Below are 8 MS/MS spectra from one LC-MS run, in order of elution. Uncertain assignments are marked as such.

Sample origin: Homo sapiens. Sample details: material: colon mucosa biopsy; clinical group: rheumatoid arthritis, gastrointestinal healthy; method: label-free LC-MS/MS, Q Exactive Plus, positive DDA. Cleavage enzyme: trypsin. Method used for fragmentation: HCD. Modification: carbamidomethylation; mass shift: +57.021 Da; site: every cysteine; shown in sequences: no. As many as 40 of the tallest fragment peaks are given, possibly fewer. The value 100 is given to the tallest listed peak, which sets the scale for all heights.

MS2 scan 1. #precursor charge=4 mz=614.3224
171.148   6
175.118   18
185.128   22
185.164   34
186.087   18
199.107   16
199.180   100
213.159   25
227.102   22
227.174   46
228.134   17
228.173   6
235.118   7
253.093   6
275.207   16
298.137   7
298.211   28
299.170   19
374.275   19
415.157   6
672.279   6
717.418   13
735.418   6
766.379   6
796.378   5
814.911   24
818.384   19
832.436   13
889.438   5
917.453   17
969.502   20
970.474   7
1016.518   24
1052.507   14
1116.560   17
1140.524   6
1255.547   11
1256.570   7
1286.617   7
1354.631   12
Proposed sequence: LIAINANDPEASKFHDIDDVKK with an M+1 precursor [90%]
Fragment annotation: 185.128 int. IA; 186.087 int. NA; 199.107 int. PE-CO; 199.180 a2; 227.102 int. PE; 227.174 b2; 228.134 int. IN; 253.093 int. HD; 275.207 y2; 298.137 int. PEA; 298.211 b3; 299.170 int. AIN; 374.275 y3; 415.157 int. NAND; 717.418 y6; 766.379 y13++; 814.911 y14++; 832.436 y7; 969.502 y8; 1116.560 y9

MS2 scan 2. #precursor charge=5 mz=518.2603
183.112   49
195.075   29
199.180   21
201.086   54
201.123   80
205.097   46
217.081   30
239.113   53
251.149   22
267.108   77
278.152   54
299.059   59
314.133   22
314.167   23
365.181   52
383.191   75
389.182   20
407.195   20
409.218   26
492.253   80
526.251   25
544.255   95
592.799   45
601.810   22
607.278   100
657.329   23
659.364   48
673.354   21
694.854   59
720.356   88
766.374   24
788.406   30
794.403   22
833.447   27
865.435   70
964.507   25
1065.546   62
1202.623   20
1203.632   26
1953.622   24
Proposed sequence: EALSINPTDAWSVHTVAHIHEMK with an M+1 precursor [90%]
Fragment annotation: 183.112 int. LS-H2O; 201.086 b2; 201.123 int. LS; 217.081 int. TD; 239.113 int. HT; 251.149 int. HI; 267.108 int. HE; 278.152 y2; 314.133 int. PTD; 314.167 b3; 383.191 b4-H2O; 389.182 y3-H2O; 407.195 y3; 409.218 int. HTVA; 492.253 y22^5; 526.251 y4-H2O; 544.255 y4; 592.799 y10-H2O++; 601.810 y10++; 657.329 y5; 694.854 y12++; 794.403 y6; 865.435 y7; 964.507 y8; 1065.546 y9; 1202.623 y10; 1203.632 y10 isotope

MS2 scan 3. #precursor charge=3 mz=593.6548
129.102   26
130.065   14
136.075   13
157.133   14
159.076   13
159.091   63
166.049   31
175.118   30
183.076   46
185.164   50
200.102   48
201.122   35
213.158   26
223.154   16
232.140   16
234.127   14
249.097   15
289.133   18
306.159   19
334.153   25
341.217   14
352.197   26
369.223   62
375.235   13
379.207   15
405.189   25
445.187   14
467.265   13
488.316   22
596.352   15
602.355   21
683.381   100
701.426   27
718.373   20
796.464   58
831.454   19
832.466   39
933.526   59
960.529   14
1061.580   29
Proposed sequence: AQWFAIQHISLNPPR with an M+1 precursor [90%]
Fragment annotation: 159.091 imm W; 175.118 y1; 183.076 b2-NH3; 200.102 b2; 201.122 int. IS; 306.159 int. WF-CO; 334.153 int. WF; 352.197 y3-NH3; 369.223 y3; 379.207 int. IQH; 405.189 int. WFA; 467.265 y8++; 596.352 y5; 683.381 y6; 796.464 y7; 933.526 y8; 1061.580 y9

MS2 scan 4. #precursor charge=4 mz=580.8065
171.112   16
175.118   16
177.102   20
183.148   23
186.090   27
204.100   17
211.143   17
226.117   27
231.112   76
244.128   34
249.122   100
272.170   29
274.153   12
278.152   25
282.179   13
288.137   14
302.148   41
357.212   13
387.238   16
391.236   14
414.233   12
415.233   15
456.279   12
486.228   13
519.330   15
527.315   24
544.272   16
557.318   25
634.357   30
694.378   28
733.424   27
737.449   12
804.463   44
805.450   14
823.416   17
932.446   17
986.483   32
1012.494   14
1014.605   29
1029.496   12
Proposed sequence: EFPGFLENQKDPLAVDKIMK with an M+1 precursor [90%]
Fragment annotation: 249.122 a2; 278.152 y2; 282.179 int. PLA; 302.148 int. FPG; 357.212 int. DKI; 391.236 y3; 414.233 int. AVDK; 415.233 int. PGFL; 456.279 int. VDKI; 486.228 int. NQKD; 519.330 y4; 544.272 int. PGFLE; 634.357 y5; 733.424 y6; 804.463 y7; 1014.605 y9

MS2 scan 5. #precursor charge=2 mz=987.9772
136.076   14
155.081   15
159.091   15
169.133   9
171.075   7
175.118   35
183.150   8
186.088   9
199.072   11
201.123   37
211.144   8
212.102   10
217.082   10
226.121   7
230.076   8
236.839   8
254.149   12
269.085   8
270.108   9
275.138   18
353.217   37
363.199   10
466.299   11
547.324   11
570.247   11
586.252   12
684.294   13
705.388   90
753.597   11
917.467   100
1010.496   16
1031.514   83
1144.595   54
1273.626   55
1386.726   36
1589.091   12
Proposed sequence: DTANWLEINPDTGAISTR with an M+1 precursor [65%] / DTAN(deam)WLEINPDTGAISTR [25%]
A deamidated peptide is hard to tell from a heavier isotope of the unmodified one.
Fragment annotation (best match): 159.091 imm W; 175.118 y1; 186.088 int. AN; 199.072 b2-H2O; 201.123 int. IS; 212.102 int. NP; 217.082 b2; 270.108 b3-H2O; 363.199 y3; 547.324 y5; 684.294 b6-NH3; 705.388 y7; 917.467 y9; 1031.514 y10; 1144.595 y11; 1273.626 y12; 1386.726 y13

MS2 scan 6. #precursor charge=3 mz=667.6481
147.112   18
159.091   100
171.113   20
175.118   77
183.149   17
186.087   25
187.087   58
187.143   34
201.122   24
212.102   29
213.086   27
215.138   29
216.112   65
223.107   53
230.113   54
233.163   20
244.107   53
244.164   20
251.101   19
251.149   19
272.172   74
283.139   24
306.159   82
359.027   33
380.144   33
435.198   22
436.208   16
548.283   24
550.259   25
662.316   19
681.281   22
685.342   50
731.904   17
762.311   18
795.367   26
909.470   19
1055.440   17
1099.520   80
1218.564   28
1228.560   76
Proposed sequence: GWTQWIEGDELHLEMR with an M+1 precursor [90%]
Fragment annotation: 159.091 imm W; 175.118 y1; 212.102 int. TQ-H2O; 216.112 a2; 230.113 int. TQ; 244.107 b2; 251.149 int. LH; 306.159 y2; 435.198 y3; 548.283 y4; 550.259 y9++; 662.316 y11-H2O++; 685.342 y5; 1099.520 y9; 1228.560 y10

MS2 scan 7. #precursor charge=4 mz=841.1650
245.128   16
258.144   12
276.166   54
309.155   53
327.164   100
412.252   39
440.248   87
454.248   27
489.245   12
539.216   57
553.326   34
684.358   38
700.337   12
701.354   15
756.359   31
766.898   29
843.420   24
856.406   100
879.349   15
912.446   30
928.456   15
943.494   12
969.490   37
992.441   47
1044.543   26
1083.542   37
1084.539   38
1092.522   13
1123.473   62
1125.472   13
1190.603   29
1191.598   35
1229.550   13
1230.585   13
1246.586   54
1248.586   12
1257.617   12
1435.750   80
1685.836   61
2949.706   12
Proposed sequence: GQSHEPENLMPTQIIPGTALYNIGDMVHAAR with an M+1 precursor [90%]
Fragment annotation: 245.128 a3; 309.155 int. PTQ-H2O; 327.164 int. PTQ; 440.248 int. PTQI; 454.248 y4; 539.216 b5; 553.326 y5; 684.358 y6; 843.420 y16++; 856.406 y8; 879.349 b8; 969.490 y9; 992.441 b9; 1083.542 y10; 1084.539 y10 isotope; 1123.473 b10; 1229.550 y11-NH3; 1246.586 y11; 1685.836 y16

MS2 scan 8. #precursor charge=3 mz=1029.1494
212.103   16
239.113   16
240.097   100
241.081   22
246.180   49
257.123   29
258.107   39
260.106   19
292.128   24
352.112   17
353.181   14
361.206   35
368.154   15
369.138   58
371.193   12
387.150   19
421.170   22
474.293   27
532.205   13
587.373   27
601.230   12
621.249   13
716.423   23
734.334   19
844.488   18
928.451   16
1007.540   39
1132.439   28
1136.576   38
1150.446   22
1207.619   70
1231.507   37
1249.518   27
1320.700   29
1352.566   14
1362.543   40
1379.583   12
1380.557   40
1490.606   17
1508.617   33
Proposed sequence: EQEMTEMRDVMQQQLAEYQELLDVK with an M+1 precursor [90%]
Fragment annotation: 240.097 b2-H2O; 241.081 b2-NH3; 246.180 y2; 257.123 int. QQ; 258.107 b2; 260.106 int. MQ; 292.128 int. YQ; 353.181 int. QEL-H2O; 361.206 y3; 369.138 b3-H2O; 371.193 int. QEL; 387.150 b3; 421.170 int. EYQ; 474.293 y4; 587.373 y5; 601.230 b5-H2O; 716.423 y6; 1007.540 y8; 1132.439 b9-H2O; 1136.576 y9; 1150.446 b9; 1207.619 y10; 1231.507 b10-H2O; 1249.518 b10; 1320.700 y11; 1352.566 a11; 1362.543 b11-H2O; 1380.557 b11; 1490.606 b12-H2O; 1508.617 b12